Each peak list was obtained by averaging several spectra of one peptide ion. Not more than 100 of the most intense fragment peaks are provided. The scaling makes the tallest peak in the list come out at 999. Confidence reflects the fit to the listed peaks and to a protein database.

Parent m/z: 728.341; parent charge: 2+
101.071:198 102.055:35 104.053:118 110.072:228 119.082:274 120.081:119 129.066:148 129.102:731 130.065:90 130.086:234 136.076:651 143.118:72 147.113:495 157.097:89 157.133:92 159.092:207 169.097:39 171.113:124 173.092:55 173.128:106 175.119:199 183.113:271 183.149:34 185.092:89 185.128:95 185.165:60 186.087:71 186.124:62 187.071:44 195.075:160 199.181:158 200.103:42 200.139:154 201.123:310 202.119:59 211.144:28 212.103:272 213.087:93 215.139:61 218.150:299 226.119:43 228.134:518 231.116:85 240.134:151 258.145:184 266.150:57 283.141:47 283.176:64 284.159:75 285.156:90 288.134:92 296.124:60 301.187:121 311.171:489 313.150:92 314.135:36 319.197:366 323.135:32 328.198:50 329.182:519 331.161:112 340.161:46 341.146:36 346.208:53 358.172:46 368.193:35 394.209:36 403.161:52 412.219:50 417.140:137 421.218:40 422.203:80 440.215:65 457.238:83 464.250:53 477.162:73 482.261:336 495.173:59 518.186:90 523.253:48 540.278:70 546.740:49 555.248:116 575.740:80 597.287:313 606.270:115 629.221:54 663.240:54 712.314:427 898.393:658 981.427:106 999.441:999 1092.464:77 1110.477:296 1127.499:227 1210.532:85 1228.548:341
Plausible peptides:
#1 AGVTQTWDDYTAK - confident
Modifications: none | Chemical formula: C64H94N16O23 | Share of listed intensity explained: 70% | Backbone bonds with an ion: 11 of 12 | Source protein: Peptidase E (pepE, P0A7C6) | Residues: 40-52 | Order taken from the database: A1-G2
Peak annotations:
m/z 101.071: a2
m/z 129.066: b2
m/z 129.102: y1-H2O
m/z 130.086: y1-NH3
m/z 136.076: immonium Y
m/z 147.113: y1
m/z 157.097: internal GV
m/z 159.092: immonium W
m/z 173.092: internal TA
m/z 200.139: a3
m/z 201.123: y2-NH3
m/z 218.150: y2
m/z 228.134: b3
m/z 240.134: internal GVT-H2O
m/z 258.145: internal GVT
m/z 288.134: internal TW
m/z 301.187: y3-H2O
m/z 311.171: b4-H2O
m/z 313.150: internal TQT-H2O
m/z 319.197: y3
m/z 329.182: b4
m/z 331.161: internal TQT
m/z 403.161: internal TWD
m/z 417.140: internal WDD
m/z 440.215: b5-NH3
m/z 457.238: b5
m/z 464.250: y4-H2O
m/z 482.261: y4
m/z 495.173: internal DDYT
m/z 518.186: internal TWDD
m/z 540.278: b6-H2O
m/z 555.248: y9-H2O²⁺
m/z 597.287: y5
m/z 606.270: y10-NH3²⁺
m/z 712.314: y6
m/z 898.393: y7
m/z 981.427: y8-H2O
m/z 999.441: y8
m/z 1110.477: y9-NH3
m/z 1127.499: y9
m/z 1210.532: y10-H2O
m/z 1228.548: y10

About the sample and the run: Sample origin: Escherichia coli. The method of fragmentation was HCD.